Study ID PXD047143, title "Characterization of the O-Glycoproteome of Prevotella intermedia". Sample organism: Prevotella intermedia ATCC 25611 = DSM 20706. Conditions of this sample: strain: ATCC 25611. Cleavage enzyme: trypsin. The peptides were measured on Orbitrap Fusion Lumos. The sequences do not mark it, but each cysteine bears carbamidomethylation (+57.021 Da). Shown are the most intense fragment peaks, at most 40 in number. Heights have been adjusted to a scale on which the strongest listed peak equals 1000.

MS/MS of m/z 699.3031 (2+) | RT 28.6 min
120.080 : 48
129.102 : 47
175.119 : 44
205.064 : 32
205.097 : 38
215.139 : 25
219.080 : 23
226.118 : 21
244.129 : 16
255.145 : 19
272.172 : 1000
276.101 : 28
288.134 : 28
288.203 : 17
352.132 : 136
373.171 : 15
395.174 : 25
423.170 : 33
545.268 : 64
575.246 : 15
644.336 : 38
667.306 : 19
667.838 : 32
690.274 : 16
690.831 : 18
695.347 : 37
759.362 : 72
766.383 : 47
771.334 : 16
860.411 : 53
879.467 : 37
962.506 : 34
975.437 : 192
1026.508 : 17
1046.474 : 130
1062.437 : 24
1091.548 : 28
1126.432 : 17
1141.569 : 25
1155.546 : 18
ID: FGM(+15.99)AN(+0.98)TDVTGDPR (confident, 99%)
Modifications: oxidation on M3 and deamidation on N5
Elemental formula: C57H88N16O23S
Theoretical neutral mass: 1396.5929 Da
Precursor error: -0.9 ppm
Intensity explained: 83%
Backbone bonds with an ion: 9 of 12
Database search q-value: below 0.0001
Precursor neutral mass: 1396.592 Da
Annotated peaks:
ion	m/z
y1+ +R	175.119
y2+ +P	272.172
y5+ +TGD	545.268
y6+ +V	644.336
y7+ +D	759.362
y8+ +T	860.411
y9+ +N(+0.98)	975.437
y10+ +A	1046.474
b2+ +FG	205.097
b3+ +M(+15.99)	352.132
b4+ +A	423.170
b11+	1126.432
y2-NH3+	255.145
b3-CH4SO+	288.134
b6-CH4SO+	575.246
b7-CH4SO+	690.274
b11-CH4SO+	1062.437
a4+	395.174
parent-CH4SO++	667.306
internal-GM(+15.99)	205.064
internal-M(+15.99)A	219.080
internal-GM(+15.99)A	276.101
internal-DVTG	373.171
immonium F	120.080